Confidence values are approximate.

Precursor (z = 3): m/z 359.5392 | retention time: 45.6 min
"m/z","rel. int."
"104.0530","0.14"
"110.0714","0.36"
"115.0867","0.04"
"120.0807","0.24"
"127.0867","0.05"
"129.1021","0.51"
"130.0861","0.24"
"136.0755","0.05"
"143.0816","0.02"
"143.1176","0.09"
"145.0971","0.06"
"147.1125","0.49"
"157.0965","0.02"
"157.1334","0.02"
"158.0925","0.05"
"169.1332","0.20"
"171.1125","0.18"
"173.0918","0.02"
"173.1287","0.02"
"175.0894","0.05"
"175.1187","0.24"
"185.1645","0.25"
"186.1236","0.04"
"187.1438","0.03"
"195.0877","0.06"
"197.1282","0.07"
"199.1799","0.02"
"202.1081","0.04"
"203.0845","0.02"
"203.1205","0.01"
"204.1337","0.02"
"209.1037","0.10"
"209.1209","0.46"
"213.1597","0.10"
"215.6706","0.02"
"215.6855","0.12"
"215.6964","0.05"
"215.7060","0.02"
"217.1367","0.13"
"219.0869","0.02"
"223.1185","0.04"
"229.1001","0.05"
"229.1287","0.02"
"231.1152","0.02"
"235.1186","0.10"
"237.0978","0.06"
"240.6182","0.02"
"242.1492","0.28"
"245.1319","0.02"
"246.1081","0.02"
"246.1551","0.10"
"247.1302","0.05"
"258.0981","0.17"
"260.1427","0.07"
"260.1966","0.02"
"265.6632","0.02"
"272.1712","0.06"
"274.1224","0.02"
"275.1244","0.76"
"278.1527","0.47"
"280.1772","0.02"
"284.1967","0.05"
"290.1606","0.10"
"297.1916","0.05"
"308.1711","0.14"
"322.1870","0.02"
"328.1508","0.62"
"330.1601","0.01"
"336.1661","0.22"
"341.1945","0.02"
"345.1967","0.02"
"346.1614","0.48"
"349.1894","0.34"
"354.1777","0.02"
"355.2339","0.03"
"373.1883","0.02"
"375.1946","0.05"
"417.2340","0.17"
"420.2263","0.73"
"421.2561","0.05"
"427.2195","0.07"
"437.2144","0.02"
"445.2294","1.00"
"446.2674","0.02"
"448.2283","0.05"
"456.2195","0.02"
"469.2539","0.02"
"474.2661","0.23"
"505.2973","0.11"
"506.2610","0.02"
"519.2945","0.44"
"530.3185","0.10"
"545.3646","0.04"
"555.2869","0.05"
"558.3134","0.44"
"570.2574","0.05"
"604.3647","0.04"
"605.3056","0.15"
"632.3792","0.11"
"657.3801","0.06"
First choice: HHAVIVAAMK
How sure: 99%
Formula: C48H81N15O11S
Share of listed intensity explained: 69%
Bond coverage: 8 of 9
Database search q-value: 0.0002
Annotation: 147.1125 = y1, 278.1527 = y2, 349.1894 = y3, 420.2263 = y4, 519.2945 = y5, 632.3792 = y6, 275.1244 = b2, 346.1614 = b3, 445.2294 = b4, 223.1185 = b4²⁺, 558.3134 = b5, 657.3801 = b6, 129.1021 = y1-H2O, 130.0861 = y1-NH3, 260.1427 = y2-H2O, 328.1508 = b3-H2O, 427.2195 = b4-H2O, 247.1302 = a2, 417.2340 = a4, 530.3185 = a5, 115.0867 = int(AA-CO), 143.0816 = int(AA), 143.1176 = int(AV-CO), 171.1125 = int(AV), 175.0894 = int(AM-CO), 185.1645 = int(VI-CO), 203.0845 = int(AM), 209.1037 = int(HA), 213.1597 = int(VI), 242.1492 = int(VAA), 274.1224 = int(AAM), 284.1967 = int(AVI), 308.1711 = int(HAV), 355.2339 = int(IVAA), 373.1883 = int(VAAM), 421.2561 = int(HAVI), 104.0530 = imm. M, 110.0714 = imm. H

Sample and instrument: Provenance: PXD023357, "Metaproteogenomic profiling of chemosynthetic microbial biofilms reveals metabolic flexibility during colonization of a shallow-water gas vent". Sample details: organism: microbial mat metagenome (Epsilon- and Gammaproteobacteria); material: filamentous microbial biofilm; setting: shallow-water marine gas vent, about 3 m depth; extract: total protein, Laemmli buffer and urea, in-gel trypsin digest; method: label-free nanoLC-MS/MS, C18, Q Exactive HF, data-dependent acquisition. Proteins were proteolysed with trypsin.